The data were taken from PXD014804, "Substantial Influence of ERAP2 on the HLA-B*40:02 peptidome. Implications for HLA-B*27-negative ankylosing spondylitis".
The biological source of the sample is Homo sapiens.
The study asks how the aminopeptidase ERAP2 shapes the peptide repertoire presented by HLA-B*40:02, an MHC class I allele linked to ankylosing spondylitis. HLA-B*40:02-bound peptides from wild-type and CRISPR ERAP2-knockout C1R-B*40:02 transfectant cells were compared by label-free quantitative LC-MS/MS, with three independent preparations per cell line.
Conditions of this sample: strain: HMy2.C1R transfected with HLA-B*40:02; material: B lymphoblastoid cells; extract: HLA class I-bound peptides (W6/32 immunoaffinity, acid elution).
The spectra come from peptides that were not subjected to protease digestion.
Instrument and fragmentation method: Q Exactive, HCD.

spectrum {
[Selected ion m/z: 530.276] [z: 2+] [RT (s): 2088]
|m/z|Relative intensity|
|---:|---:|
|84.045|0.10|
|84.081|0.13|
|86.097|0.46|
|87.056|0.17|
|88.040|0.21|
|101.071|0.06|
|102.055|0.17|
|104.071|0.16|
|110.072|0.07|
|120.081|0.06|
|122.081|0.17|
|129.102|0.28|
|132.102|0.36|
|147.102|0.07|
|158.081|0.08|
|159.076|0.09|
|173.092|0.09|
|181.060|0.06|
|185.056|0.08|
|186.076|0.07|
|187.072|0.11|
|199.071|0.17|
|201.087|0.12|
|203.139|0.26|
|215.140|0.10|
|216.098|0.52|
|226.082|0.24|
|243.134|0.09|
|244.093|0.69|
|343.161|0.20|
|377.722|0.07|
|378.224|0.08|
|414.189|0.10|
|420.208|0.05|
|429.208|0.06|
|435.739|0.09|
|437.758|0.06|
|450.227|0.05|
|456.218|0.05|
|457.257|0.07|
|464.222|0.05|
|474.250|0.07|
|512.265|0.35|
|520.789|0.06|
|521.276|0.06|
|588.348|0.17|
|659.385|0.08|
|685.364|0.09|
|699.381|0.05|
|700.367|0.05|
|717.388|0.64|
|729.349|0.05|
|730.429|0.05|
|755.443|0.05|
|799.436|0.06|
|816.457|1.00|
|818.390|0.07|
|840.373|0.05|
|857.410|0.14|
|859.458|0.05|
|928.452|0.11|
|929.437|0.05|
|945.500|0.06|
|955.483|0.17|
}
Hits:
  NEVERTQAL (confidence 0.99)
Modified residues: none | Formula: C43H74N14O17 | Theoretical neutral mass: 1058.5356 Da | Bonds covered: 7 of 8 | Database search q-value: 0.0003 | Source protein: Rapamycin-insensitive companion of mTOR (RICTOR, Q6R327)
Labelled peaks:
y7: 816.457
b2: 244.093
y6: 717.388
a2: 216.098
imm. L/I: 86.097
y1: 132.102
y2: 203.139
b2-H2O: 226.082
b3: 343.161
imm. E: 102.055
a1: 87.056
y5: 588.348
b7: 857.410
b8: 928.452
imm. E-H2O: 84.045
imm. Q: 101.071
y8: 945.500
b7 2+: 429.208
y7-NH3: 799.436
y6-H2O: 699.381
y6-NH3: 700.367
b6: 729.349
b7-H2O 2+: 420.208
b8-NH3 2+: 456.218